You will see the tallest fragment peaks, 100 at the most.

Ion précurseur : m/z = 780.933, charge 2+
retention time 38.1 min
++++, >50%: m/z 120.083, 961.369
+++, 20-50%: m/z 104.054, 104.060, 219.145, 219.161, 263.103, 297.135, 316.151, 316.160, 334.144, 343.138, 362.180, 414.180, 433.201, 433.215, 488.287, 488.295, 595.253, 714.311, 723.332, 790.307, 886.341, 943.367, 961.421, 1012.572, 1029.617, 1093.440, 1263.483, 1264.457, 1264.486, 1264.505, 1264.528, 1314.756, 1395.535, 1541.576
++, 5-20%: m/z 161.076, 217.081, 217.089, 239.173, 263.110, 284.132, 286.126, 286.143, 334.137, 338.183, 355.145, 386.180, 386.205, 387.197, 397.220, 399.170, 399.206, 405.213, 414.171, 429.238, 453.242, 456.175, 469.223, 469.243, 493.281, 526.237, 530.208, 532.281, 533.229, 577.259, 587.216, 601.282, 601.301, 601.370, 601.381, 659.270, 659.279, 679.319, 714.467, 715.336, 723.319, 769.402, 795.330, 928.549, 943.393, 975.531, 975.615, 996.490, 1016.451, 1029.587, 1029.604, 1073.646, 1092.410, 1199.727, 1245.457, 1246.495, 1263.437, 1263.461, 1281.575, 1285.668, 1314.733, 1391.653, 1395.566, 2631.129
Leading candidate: VFDAVTDVIIKNNL 0.90
Molecular formula: C71H117N17O22
Explained intensity: 18%
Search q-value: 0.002
Order taken from the database: V1-F2, D7-V8, K11-L14
What each peak is:
imm. F: 120.083
a2: 219.145
b3: 362.180
a4: 405.213
b4: 433.215
y4: 488.287
b5: 532.281
y5: 601.370
y6: 714.467
y8: 928.549
y9-NH3: 1012.572
y9: 1029.587
y11: 1199.727
y12: 1314.733

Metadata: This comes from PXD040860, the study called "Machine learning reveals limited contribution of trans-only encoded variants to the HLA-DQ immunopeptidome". Material from Homo sapiens was analysed. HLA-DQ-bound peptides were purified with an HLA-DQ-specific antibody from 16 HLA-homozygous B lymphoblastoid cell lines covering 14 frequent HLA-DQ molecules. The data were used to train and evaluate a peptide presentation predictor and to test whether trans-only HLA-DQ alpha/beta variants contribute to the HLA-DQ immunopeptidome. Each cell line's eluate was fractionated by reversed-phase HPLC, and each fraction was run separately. Sample details: run type: fraction series; strain: IHW09063; material: HLA-homozygous B lymphoblastoid cells; medium: RPMI with 15% fetal bovine serum and sodium pyruvate; extract: HLA-DQ-bound peptides (SPVL3 antibody affinity eluate); fraction: RP-HPLC fraction 24. Digestion protocol: none (no protease). Acquisition was done on TripleTOF 5600.